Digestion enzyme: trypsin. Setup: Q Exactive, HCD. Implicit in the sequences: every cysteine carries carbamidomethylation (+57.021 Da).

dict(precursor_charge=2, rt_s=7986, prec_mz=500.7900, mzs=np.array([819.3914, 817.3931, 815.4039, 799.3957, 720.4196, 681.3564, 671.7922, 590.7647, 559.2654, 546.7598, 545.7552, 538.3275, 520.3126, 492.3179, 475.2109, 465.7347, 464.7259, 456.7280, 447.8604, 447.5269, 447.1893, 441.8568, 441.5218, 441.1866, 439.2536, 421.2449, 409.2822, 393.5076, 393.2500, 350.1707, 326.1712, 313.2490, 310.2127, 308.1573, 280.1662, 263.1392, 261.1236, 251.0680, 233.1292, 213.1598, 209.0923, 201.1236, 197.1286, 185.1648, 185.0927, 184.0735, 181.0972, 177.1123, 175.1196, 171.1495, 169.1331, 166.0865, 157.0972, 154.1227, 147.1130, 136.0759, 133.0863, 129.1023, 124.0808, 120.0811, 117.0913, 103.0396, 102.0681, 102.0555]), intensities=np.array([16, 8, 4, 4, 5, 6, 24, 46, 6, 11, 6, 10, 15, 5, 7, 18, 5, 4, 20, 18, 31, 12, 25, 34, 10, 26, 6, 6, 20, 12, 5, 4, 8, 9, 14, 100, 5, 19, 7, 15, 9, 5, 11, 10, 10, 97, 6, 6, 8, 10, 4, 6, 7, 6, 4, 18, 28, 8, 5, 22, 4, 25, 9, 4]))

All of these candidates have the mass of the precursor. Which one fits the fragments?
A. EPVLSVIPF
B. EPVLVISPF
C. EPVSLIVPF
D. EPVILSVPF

Select B (EPVLVISPF). Matched b and y ions per candidate: 4 for A, 6 for B, 3 for C and 4 for D.

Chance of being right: 99%
Marked peaks:
- 263.1392: y2
- 421.2449: b4-H2O
- 120.0811: immonium F
- 520.3126: b5-H2O
- 350.1707: y3
- 439.2536: b4
- 538.3275: b5
- 209.0923: b2-H2O
- 308.1573: b3-H2O
- 310.2127: int(PVL)
- 166.0865: y1
- 409.2822: int(PVLV)
- 326.1712: b3
- 102.0555: a1